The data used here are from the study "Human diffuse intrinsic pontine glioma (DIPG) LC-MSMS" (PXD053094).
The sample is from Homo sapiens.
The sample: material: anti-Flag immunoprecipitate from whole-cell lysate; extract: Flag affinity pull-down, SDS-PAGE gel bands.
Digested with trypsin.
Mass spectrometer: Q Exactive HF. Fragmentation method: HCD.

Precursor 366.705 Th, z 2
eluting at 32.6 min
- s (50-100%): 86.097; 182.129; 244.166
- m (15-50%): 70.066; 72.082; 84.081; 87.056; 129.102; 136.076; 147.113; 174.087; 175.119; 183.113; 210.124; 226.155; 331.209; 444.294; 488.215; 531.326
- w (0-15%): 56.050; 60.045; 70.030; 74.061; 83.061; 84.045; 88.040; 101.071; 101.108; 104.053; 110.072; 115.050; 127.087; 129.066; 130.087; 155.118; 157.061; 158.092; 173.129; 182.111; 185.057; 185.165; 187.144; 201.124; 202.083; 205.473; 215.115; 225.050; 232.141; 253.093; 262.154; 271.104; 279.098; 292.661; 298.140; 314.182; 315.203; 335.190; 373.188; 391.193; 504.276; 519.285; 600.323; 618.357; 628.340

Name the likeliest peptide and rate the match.
NSSIVGR
Reliability: 99%

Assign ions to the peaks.
175.12 [y1 +R], 232.14 [y2 +G], 331.21 [y3 +V], 444.29 [y4 +I], 531.33 [y5 +S], 618.36 [y6 +S], 202.08 [b2 +NS], 158.09 [y1-17], 215.12 [y2-17], 314.18 [y3-17], 185.06 [b2-17], 271.10 [b3-18], 87.06 [a1], 174.09 [a2], 60.05 [S immonium], 72.08 [V immonium], 86.10 [L/I immonium]

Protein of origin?
tRNA (32-2'-O)-methyltransferase regulator THADA (THADA, Q6YHU6), residues 385 to 391 (other genes whose proteins hold it: 1).

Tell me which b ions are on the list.
b2.

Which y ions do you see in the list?
y1, y2, y3, y4, y5 and y6.